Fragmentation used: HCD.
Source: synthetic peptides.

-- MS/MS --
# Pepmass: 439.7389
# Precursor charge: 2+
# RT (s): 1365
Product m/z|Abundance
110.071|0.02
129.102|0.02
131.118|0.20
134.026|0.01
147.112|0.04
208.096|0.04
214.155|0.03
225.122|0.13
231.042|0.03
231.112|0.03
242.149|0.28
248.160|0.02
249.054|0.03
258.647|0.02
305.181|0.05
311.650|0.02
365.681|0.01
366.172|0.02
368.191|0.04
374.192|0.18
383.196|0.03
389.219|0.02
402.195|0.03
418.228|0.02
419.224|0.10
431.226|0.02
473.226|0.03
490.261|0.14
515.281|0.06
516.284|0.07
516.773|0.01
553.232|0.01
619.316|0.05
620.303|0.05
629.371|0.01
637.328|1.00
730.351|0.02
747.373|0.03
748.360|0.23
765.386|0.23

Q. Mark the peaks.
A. {"147.11": "y1", "248.16": "y2", "305.18": "y3", "419.22": "y4", "490.26": "y5", "637.33": "y6", "765.39": "y7", "383.20": "y7++", "242.15": "b2", "389.22": "b3", "129.10": "y1-H2O", "402.20": "y4-NH3", "619.32": "y6-H2O", "620.30": "y6-NH3", "747.37": "y7-H2O", "748.36": "y7-NH3", "374.19": "y7-H2O++", "225.12": "b2-NH3", "214.16": "a2", "431.23": "prec-NH3++"}

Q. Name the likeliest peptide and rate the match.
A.
* IQFANGTK (confidence 0.99)

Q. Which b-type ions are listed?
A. b2 and b3.

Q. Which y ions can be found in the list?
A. y1, y2, y3, y4, y5, y6 and y7.

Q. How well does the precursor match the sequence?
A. Error in ppm: -2.9 (calculated m/z 439.7402).